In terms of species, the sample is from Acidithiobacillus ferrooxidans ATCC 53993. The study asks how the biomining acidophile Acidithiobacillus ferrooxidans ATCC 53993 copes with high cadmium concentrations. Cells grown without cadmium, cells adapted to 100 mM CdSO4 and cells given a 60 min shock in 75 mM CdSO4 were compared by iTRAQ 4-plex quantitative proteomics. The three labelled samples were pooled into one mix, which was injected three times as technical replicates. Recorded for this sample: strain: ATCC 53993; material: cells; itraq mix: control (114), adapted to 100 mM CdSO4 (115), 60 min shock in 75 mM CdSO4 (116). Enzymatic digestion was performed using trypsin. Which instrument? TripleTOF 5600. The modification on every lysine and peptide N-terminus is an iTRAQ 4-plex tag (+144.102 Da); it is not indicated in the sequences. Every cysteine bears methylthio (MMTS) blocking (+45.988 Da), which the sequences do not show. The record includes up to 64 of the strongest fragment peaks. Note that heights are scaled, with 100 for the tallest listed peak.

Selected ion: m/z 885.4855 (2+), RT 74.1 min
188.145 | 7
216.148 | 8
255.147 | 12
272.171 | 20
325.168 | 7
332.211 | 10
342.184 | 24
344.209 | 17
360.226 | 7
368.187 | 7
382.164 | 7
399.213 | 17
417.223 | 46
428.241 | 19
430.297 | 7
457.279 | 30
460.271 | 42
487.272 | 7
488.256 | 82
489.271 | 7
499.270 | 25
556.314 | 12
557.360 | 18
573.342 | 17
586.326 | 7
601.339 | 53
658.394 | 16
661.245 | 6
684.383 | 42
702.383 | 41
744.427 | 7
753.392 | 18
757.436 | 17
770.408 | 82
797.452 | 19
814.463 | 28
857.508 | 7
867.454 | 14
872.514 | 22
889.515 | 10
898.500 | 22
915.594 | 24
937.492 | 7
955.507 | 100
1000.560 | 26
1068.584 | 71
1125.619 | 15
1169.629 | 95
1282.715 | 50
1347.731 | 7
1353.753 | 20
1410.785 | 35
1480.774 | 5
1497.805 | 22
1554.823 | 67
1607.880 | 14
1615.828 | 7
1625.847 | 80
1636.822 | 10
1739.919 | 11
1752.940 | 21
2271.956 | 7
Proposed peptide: AGSGALTLGQPSSAGVPR - 0.99
PTMs: only the fixed ones
Molecular formula: C72[13C]3H128N23[15N]O25
Calculated monoisotopic mass: 1768.9553 Da
Mass error: +0.6 ppm
Bonds covered: 11 of 17
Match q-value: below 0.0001
Species: Acidithiobacillus ferrooxidans
Measured neutral mass: 1768.956 Da
Residues the ladder does not order: G9-Q10, P11-S12, S13-V16, P17-R18
Assignments:
  216.148 b1
  255.147 y2-NH3
  272.171 y2
  332.211 a3
  342.184 b3-H2O
  399.213 b4-H2O
  417.223 b4
  488.256 b5
  586.326 y6
  601.339 b6
  684.383 b7-H2O
  702.383 b7
  753.392 y8-NH3
  770.408 y8
  797.452 b8-H2O
  937.492 y10-H2O
  955.507 y10
  1000.560 b10
  1068.584 y11
  1169.629 y12
  1282.715 y13
  1353.753 y14
  1410.785 y15
  1480.774 b16-H2O
  1497.805 y16
  1554.823 y17